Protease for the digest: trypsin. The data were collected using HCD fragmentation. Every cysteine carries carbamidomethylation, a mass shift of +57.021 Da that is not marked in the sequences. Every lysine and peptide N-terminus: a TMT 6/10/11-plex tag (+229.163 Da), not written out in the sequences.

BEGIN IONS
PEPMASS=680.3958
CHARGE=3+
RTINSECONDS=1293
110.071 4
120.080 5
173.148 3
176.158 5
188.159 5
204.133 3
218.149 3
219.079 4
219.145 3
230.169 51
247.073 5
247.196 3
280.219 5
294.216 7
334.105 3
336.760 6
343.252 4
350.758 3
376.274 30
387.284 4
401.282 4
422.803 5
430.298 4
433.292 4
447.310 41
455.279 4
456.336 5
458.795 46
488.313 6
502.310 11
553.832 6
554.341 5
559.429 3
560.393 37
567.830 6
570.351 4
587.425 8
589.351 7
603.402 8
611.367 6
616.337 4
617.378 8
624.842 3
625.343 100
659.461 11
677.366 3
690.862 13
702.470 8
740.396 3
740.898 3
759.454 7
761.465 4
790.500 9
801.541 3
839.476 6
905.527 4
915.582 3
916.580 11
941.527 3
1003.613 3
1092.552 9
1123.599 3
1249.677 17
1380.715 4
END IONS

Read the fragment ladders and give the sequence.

The 3+ precursor ion, m/z 680.3958, has neutral mass 2038.166 Da.

In the y series, reading runs from the C-terminus and begins at water plus a proton (19.018):
y1 376.274: +357.256 = K(+229.16)
y2 447.310: +71.036 = A
y3 560.393: +113.083 = L/I
y4 659.461: +99.068 = V
y5 790.500: +131.039 = M
y6 905.527: +115.027 = D
y8 1123.599: +218.072 = a gap (could be A + M(+15.99), or M + S, in either order)
Last y ion to whole peptide (MH+): 915.57 = a gap, left open

b ions read from the N-terminal end; the starting point is a proton (1.007):
b1 587.425: +586.418 = K(+229.16) with the terminal +229.16
b(n) 916.580: +329.155 = a gap, left open
b(n) 1003.613: +87.033 = S
b(n) 1249.677: +246.064 = a gap (could be D + M, in either order)
b(n) 1380.715: +131.038 = M

b 1003.613 plus y 905.527 differs from the neutral mass plus two protons by 131.04 = M

From these steps alone: K[329.155 Da]SMDMVLAK. L stands for leucine or isoleucine, which have the same mass.

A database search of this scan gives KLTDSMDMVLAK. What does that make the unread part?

LTD weighs 329.159, for the gap of 329.155.
Calculated mass 2038.178 Da; observed 2038.166 Da.

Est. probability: 0.99
Marked peaks:
| m/z | ion |
|---|---|
| 219.079 | internal-SM |
| 230.169 | whole tag |
| 247.073 | internal-MD |
| 294.216 | b1^2 |
| 334.105 | internal-DSM |
| 350.758 | b2^2 |
| 376.274 | y1 |
| 401.282 | b3^2 |
| 447.310 | y2 |
| 458.795 | b4^2 |
| 502.310 | b5^2 |
| 559.429 | a1 |
| 560.393 | y3 |
| 567.830 | b6^2 |
| 587.425 | b1 |
| 616.337 | b7-18^2 |
| 625.343 | b7^2 |
| 659.461 | y4 |
| 690.862 | b8^2 |
| 740.396 | b9^2 |
| 740.898 | b9^2 isotope |
| 790.500 | y5 |
| 905.527 | y6 |
| 916.580 | b4 |
| 1003.613 | b5 |
| 1123.599 | y8 |
| 1249.677 | b7 |
| 1380.715 | b8 |